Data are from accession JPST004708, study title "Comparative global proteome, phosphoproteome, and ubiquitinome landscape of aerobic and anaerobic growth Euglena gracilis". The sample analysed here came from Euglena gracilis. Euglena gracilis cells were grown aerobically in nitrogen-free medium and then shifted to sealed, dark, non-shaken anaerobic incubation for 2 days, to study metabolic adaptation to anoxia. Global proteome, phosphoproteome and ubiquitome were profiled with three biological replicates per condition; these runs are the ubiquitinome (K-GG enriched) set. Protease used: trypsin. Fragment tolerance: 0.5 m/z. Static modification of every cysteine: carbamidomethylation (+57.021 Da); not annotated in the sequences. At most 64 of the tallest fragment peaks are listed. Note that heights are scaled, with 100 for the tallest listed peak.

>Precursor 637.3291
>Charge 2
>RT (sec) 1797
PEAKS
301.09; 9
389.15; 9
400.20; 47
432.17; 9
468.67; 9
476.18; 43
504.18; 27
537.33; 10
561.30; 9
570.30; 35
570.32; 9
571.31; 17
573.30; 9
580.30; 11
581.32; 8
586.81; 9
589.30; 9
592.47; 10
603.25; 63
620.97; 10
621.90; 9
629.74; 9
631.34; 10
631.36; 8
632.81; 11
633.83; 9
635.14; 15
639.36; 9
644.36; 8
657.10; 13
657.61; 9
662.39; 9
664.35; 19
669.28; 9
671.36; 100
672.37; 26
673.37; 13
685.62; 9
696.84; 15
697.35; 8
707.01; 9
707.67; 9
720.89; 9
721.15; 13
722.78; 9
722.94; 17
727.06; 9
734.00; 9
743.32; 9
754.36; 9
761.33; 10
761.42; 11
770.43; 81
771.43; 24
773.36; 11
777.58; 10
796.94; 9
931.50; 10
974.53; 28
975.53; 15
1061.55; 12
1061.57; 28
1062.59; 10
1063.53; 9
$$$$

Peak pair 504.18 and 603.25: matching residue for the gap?
The spacing comes out at 99.07. That corresponds to valine (V), residue mass 99.07.

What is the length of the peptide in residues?
The peptide has 12 residues.

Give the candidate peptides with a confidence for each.
DPSGFVTGIPQR
Probability correct: 99%
Not ruled out: -

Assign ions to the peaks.
671.36 = y6, 770.43 = y7, 603.25 = b6, 400.20 = y3, 476.18 = a5, 570.30 = y5, 1061.57 = y10, 974.53 = y9, 504.18 = b5, 672.37 = y6 isotope, 771.43 = y7 isotope, 975.53 = y9 isotope, 761.42 = b8, 1062.59 = y10 isotope, 743.32 = b8-H2O